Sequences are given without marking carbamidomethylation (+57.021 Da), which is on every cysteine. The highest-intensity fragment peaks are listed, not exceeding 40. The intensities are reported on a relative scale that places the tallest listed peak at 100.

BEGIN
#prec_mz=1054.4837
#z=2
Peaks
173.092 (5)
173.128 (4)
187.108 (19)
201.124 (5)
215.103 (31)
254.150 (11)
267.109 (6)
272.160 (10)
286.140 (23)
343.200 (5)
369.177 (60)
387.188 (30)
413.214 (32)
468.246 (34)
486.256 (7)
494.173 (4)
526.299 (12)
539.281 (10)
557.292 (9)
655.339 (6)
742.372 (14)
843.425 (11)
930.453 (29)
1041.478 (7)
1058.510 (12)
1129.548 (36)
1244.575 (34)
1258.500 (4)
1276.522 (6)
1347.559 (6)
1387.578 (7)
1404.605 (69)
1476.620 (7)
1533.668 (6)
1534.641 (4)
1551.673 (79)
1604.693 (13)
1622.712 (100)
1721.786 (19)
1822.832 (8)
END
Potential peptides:
1. DVATVAFCDAQSTSEIHEK	very strong
Mods: only the fixed ones
Elemental formula: C88H138N24O34S
Explained intensity: 97%
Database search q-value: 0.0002
Measured neutral mass: 2106.953 Da
Order taken from the database: D1-V2, H17-K19
Peak annotations:
413.214 → y3
526.299 → y4
655.339 → y5
742.372 → y6
843.425 → y7
930.453 → y8
1058.510 → y9
1129.548 → y10
1244.575 → y11
1404.605 → y12
1551.673 → y13
1622.712 → y14
1721.786 → y15
1822.832 → y16
215.103 → b2
286.140 → b3
387.188 → b4
486.256 → b5
557.292 → b6
1041.478 → y9-NH3
1387.578 → y12-NH3
1533.668 → y13-H2O
1534.641 → y13-NH3
1604.693 → y14-H2O
369.177 → b4-H2O
468.246 → b5-H2O
539.281 → b6-H2O
187.108 → a2
173.092 → internal-AT
173.128 → internal-TV-CO
201.124 → internal-TV
254.150 → internal-VAT-H2O
267.109 → internal-HE
272.160 → internal-VAT
343.200 → internal-ATVA
494.173 → internal-AFCD

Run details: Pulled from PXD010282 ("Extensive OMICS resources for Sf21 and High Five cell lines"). Organisms in this study: Spodoptera frugiperda and Trichoplusia ni. Protease: trypsin. Processing: isotope clusters collapsed and converted to charge 1; other peaks left as measured.